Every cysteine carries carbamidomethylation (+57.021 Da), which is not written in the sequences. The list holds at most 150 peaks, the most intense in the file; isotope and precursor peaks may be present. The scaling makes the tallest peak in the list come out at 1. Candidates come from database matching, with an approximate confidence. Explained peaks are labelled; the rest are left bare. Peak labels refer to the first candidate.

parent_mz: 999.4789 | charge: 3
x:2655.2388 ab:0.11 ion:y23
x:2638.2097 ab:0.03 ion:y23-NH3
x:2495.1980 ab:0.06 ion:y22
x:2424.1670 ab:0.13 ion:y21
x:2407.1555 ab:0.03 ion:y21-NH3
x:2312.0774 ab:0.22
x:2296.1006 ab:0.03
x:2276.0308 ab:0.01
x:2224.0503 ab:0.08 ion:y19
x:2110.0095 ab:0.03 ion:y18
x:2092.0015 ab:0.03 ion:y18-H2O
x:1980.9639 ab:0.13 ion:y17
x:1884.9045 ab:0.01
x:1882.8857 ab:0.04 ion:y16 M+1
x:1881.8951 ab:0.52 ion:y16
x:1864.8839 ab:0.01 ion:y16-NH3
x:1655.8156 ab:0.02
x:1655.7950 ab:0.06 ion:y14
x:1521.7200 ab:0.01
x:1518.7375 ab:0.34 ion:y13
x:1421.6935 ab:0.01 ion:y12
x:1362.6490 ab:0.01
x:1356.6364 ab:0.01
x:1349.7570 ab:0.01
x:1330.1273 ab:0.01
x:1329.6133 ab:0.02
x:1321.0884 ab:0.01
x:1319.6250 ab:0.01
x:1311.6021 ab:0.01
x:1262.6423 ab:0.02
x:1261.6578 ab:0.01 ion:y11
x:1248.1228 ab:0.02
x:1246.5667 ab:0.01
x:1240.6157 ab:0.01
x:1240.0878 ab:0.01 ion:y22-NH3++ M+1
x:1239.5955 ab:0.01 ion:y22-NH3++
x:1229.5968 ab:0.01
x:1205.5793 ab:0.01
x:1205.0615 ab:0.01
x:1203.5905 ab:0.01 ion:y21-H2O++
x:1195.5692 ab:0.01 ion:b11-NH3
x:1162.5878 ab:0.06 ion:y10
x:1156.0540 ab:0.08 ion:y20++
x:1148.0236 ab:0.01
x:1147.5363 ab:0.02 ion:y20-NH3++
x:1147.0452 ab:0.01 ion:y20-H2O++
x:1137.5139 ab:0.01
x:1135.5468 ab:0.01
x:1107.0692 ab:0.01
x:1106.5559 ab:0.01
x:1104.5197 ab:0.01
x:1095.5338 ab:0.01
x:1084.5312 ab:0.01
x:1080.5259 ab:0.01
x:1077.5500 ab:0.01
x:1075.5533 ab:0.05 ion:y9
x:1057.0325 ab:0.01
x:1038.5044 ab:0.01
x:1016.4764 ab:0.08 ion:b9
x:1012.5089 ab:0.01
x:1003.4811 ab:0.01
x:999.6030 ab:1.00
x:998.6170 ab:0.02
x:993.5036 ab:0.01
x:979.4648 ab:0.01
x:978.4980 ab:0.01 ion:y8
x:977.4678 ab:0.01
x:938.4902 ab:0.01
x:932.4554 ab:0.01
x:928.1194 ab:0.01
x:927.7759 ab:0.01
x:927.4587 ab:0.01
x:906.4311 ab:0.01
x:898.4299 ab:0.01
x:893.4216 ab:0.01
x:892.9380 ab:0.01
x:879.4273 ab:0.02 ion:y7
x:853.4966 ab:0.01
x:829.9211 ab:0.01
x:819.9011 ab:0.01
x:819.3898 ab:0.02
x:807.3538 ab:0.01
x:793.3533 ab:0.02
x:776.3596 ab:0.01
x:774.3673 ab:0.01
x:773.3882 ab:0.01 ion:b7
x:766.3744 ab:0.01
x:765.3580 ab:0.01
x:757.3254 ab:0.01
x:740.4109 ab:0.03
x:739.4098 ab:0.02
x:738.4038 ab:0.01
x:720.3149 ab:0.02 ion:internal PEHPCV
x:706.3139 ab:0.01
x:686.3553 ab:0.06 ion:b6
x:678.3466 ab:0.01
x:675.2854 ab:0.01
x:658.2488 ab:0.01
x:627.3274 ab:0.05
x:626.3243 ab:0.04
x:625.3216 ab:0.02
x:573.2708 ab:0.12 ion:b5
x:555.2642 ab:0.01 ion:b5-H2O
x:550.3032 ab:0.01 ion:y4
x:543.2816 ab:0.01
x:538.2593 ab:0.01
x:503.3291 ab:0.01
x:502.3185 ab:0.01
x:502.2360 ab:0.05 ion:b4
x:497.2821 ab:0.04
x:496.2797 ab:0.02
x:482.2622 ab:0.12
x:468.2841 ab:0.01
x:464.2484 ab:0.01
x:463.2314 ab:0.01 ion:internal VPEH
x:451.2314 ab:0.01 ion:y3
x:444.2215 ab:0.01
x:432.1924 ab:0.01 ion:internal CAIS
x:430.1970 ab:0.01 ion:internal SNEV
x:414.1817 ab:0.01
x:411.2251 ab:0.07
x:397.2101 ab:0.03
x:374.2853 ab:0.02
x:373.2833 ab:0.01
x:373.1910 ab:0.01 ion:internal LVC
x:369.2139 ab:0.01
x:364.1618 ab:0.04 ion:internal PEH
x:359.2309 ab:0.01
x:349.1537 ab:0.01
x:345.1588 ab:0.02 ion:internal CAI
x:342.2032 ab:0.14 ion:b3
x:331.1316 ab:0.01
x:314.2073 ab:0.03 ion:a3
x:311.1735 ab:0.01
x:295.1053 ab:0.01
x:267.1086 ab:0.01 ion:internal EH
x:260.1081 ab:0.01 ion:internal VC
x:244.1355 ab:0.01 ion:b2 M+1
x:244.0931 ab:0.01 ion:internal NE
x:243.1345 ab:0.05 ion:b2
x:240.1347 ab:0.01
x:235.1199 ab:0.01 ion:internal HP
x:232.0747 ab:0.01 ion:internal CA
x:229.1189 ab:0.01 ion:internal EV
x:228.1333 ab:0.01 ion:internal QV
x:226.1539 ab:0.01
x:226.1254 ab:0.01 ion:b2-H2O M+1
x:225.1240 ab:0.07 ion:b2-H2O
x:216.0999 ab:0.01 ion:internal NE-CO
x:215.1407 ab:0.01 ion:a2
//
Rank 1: [+42.0106]-SLVCAISNEVPEHPCVSPVSNQVFER (secure)
Modifications: acetylation on the N-terminus
Calculated mass: 2995.4168 Da
Precursor error: -0.6 ppm
Matched intensity: 54%
Bonds covered: 19 of 25
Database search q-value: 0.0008
Protein match: Pre-mRNA-processing factor 19 (prpf19, Q7ZV92)
Protein's organism: Danio rerio
Observed mass: 2995.415 Da

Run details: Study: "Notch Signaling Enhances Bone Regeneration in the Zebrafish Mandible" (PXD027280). The sample analysed here came from Danio rerio. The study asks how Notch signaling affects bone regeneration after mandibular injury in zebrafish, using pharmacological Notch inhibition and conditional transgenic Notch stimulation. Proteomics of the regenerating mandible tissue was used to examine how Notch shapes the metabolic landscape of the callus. Conditions of this sample: material: regenerating mandible tissue. The protease here was trypsin. Instrument of acquisition: Q Exactive HF. Where isotope peaks gave a fragment's charge, it was converted to its singly charged m/z.